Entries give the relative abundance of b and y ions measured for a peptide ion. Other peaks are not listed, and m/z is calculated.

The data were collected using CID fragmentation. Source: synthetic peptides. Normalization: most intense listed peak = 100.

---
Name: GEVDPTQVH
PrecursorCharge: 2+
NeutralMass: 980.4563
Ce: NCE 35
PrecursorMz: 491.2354
msms:
  156.077: 2.0  # y1+
  187.071: 44.0  # b2+
  255.145: 6.0  # y2+
  286.140: 32.0  # b3+
  291.156: 15.0  # y5++
  383.204: 6.0  # y3+
  398.203: 65.0  # y7++
  401.167: 56.0  # b4+
  462.725: 2.0  # y8++
  484.251: 3.0  # y4+
  581.304: 88.0  # y5+
  599.267: 3.0  # b6+
  696.331: 100.0  # y6+
  727.326: 8.0  # b7+
  795.400: 48.0  # y7+
  826.394: 3.0  # b8+

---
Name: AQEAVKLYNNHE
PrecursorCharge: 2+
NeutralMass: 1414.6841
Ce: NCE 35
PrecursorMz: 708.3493
msms:
  200.103: 2.4  # b2+
  285.119: 15.7  # y2+
  329.146: 19.3  # b3+
  370.719: 4.8  # b7++
  399.162: 8.4  # y3+
  400.183: 22.9  # b4+
  452.250: 3.6  # b8++
  459.227: 2.4  # y7++
  499.251: 32.5  # b5+
  509.272: 4.8  # b9++
  513.205: 37.4  # y4+
  544.280: 13.3  # y9++
  566.293: 7.2  # b10++
  608.801: 53.0  # y10++
  627.346: 16.9  # b6+
  634.823: 55.4  # b11++
  672.831: 25.3  # y11++
  676.269: 78.3  # y5+
  740.430: 39.8  # b7+
  789.353: 79.5  # y6+
  903.493: 37.4  # b8+
  917.448: 100.0  # y7+
  1016.516: 43.4  # y8+
  1017.536: 45.8  # b9+
  1087.553: 33.7  # y9+
  1131.579: 22.9  # b10+
  1216.596: 31.3  # y10+

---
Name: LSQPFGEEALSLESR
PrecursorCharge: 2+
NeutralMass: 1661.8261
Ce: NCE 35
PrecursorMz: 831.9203
msms:
  262.151: 5.0  # y2+
  329.182: 3.0  # b3+
  391.194: 7.0  # y3+
  504.278: 9.0  # y4+
  573.303: 4.0  # b5+
  591.310: 36.0  # y5+
  630.325: 1.0  # b6+
  667.833: 57.0  # y12++
  704.394: 15.0  # y6+
  731.862: 34.0  # y13++
  759.367: 6.0  # b7+
  775.431: 17.0  # y7+
  888.410: 4.0  # b8+
  904.473: 19.0  # y8+
  959.447: 6.0  # b9+
  1033.516: 6.0  # y9+
  1072.531: 15.0  # b10+
  1090.537: 20.0  # y10+
  1159.563: 5.0  # b11+
  1237.606: 5.0  # y11+
  1272.647: 3.0  # b12+
  1334.659: 100.0  # y12+
  1401.690: 4.0  # b13+

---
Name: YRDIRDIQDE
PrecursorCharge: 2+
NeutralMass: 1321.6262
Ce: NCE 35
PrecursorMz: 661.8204
msms:
  263.087: 1.0  # y2+
  320.172: 3.0  # b2+
  352.696: 3.0  # b5++
  391.146: 1.0  # y3+
  410.209: 24.0  # b6++
  435.199: 24.0  # b3+
  444.725: 2.0  # y7++
  466.751: 2.0  # b7++
  502.238: 1.0  # y8++
  504.230: 5.0  # y4+
  530.780: 11.0  # b8++
  548.283: 7.0  # b4+
  580.289: 5.0  # y9++
  588.294: 100.0  # b9++
  619.257: 1.0  # y5+
  704.384: 3.0  # b5+
  775.358: 1.0  # y6+
  819.411: 13.0  # b6+
  888.442: 25.0  # y7+
  932.495: 1.0  # b7+
  1003.469: 7.0  # y8+

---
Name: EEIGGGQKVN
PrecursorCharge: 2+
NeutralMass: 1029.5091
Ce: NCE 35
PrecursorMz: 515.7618
msms:
  232.129: 13.5  # y2+
  259.092: 100.0  # b2+
  301.666: 10.8  # y6++
  330.177: 10.8  # y7++
  360.224: 27.0  # y3+
  372.177: 10.8  # b3+
  386.719: 78.4  # y8++
  400.201: 32.4  # b8++
  429.198: 29.7  # b4+
  449.735: 97.3  # b9++
  451.241: 37.8  # y9++
  486.219: 18.9  # b5+
  488.283: 81.1  # y4+
  543.241: 5.4  # b6+
  545.304: 16.2  # y5+
  602.326: 21.6  # y6+
  659.347: 70.3  # y7+
  671.299: 16.2  # b7+
  772.431: 40.6  # y8+
  799.394: 16.2  # b8+
  898.463: 70.3  # b9+
  901.474: 5.4  # y9+

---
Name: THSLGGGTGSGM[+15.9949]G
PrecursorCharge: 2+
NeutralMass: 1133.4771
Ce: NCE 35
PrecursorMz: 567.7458
msms:
  223.075: 12.8  # y2+
  239.114: 14.9  # b2+
  280.096: 17.0  # y3+
  326.146: 4.3  # b3+
  367.128: 17.0  # y4+
  424.150: 29.8  # y5+
  439.230: 27.7  # b4+
  456.712: 6.4  # b11++
  496.251: 27.7  # b5+
  517.222: 4.3  # y12++
  525.197: 14.9  # y6+
  530.230: 100.0  # b12++
  553.273: 21.3  # b6+
  582.219: 10.6  # y7+
  610.294: 19.2  # b7+
  639.240: 21.3  # y8+
  696.262: 42.6  # y9+
  711.342: 48.9  # b8+
  768.363: 29.8  # b9+
  809.346: 6.4  # y10+
  855.396: 48.9  # b10+
  896.378: 12.8  # y11+
  912.417: 34.0  # b11+

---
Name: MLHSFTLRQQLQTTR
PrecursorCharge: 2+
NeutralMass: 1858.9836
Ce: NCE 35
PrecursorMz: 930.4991
msms:
  377.214: 12.8  # y3+
  382.191: 38.3  # b3+
  437.741: 4.3  # y7++
  469.223: 14.9  # b4+
  505.273: 21.3  # y4+
  515.791: 4.3  # y8++
  557.795: 2.1  # b9++
  572.333: 6.4  # y9++
  616.291: 14.9  # b5+
  618.357: 23.4  # y5+
  621.824: 21.3  # b10++
  622.857: 10.6  # y10++
  678.366: 23.4  # b11++
  696.391: 21.3  # y11++
  717.339: 25.5  # b6+
  739.907: 29.8  # y12++
  742.396: 36.2  # b12++
  746.416: 34.0  # y6+
  792.919: 19.2  # b13++
  808.437: 21.3  # y13++
  830.423: 19.2  # b7+
  843.443: 14.9  # b14++
  864.979: 8.5  # y14++
  874.474: 100.0  # y7+
  986.524: 44.7  # b8+
  1030.575: 6.4  # y8+
  1114.583: 21.3  # b9+
  1143.659: 6.4  # y9+
  1242.641: 27.7  # b10+
  1244.707: 6.4  # y10+
  1355.725: 38.3  # b11+
  1391.775: 4.3  # y11+
  1478.807: 4.3  # y12+
  1483.784: 29.8  # b12+
  1584.832: 6.4  # b13+
  1685.879: 27.7  # b14+

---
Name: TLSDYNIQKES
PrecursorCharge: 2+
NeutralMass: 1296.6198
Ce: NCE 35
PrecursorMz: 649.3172
msms:
  215.139: 7.9  # b2+
  235.092: 6.3  # y2+
  302.171: 4.8  # b3+
  363.187: 19.0  # y3+
  417.198: 4.8  # b4+
  441.222: 1.6  # y7++
  491.246: 11.1  # y4+
  498.735: 4.8  # y8++
  532.275: 6.3  # b9++
  542.251: 49.2  # y9++
  580.261: 50.8  # b5+
  596.796: 49.2  # b10++
  598.793: 7.9  # y10++
  604.330: 11.1  # y5+
  694.304: 4.8  # b6+
  718.373: 100.0  # y6+
  807.388: 14.3  # b7+
  881.436: 7.9  # y7+
  935.447: 14.3  # b8+
  996.463: 6.3  # y8+
  1063.542: 12.7  # b9+
  1083.495: 38.1  # y9+

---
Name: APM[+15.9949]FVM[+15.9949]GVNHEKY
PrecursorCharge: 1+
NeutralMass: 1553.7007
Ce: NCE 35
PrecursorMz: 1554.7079
msms:
  562.269: 3.5  # b5+
  576.278: 1.2  # y4+
  690.321: 15.3  # y5+
  709.305: 2.4  # b6+
  766.326: 2.4  # b7+
  789.389: 3.5  # y6+
  846.410: 20.0  # y7+
  865.395: 10.6  # b8+
  979.438: 9.4  # b9+
  993.446: 16.5  # y8+
  1092.514: 4.7  # y9+
  1116.496: 16.5  # b10+
  1239.583: 32.9  # y10+
  1245.539: 100.0  # b11+
  1373.634: 70.6  # b12+
  1386.618: 29.4  # y11+
  1483.671: 3.5  # y12+

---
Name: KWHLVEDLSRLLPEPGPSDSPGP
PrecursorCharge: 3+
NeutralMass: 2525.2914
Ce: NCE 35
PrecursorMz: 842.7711
msms:
  270.145: 7.0  # y3+
  357.177: 2.0  # y4+
  397.221: 2.0  # b6++
  452.240: 1.0  # b3+
  511.277: 2.0  # b8++
  559.236: 2.0  # y6+
  565.325: 1.0  # b4+
  632.844: 4.0  # b10++
  656.289: 2.0  # y7+
  664.393: 2.0  # b5+
  689.385: 13.0  # b11++
  709.867: 4.0  # y14++
  713.310: 6.0  # y8+
  745.928: 100.0  # b12++
  753.383: 6.0  # y15++
  793.436: 6.0  # b6+
  794.454: 8.0  # b13++
  810.363: 36.0  # y9+
  858.975: 43.0  # b14++
  867.439: 2.0  # y17++
  907.502: 2.0  # b15++
  908.462: 3.0  # b7+
  931.960: 2.0  # y18++
  936.012: 4.0  # b16++
  939.405: 3.0  # y10+
  981.494: 2.0  # y19++
  984.539: 5.0  # b17++
  1021.547: 2.0  # b8+
  1028.055: 5.0  # b18++
  1036.458: 38.0  # y11+
  1038.036: 6.0  # y20++
  1085.568: 11.0  # b19++
  1106.566: 2.0  # y21++
  1108.579: 3.0  # b9+
  1129.084: 60.0  # b20++
  1149.542: 6.0  # y12+
  1177.611: 3.0  # b21++
  1199.605: 2.0  # y22++
  1206.121: 9.0  # b22++
  1377.764: 1.0  # b11+
  1490.848: 4.0  # b12+

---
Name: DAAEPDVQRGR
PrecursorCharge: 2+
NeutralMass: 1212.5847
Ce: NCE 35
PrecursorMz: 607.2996
msms:
  187.071: 2.0  # b2+
  232.140: 2.0  # y2+
  258.108: 4.0  # b3+
  308.188: 27.0  # y5++
  387.151: 5.0  # b4+
  414.228: 51.0  # y7++
  478.749: 2.0  # y8++
  514.268: 4.0  # y9++
  549.786: 100.0  # y10++
  599.231: 14.0  # b6+
  615.369: 9.0  # y5+
  827.448: 4.0  # y7+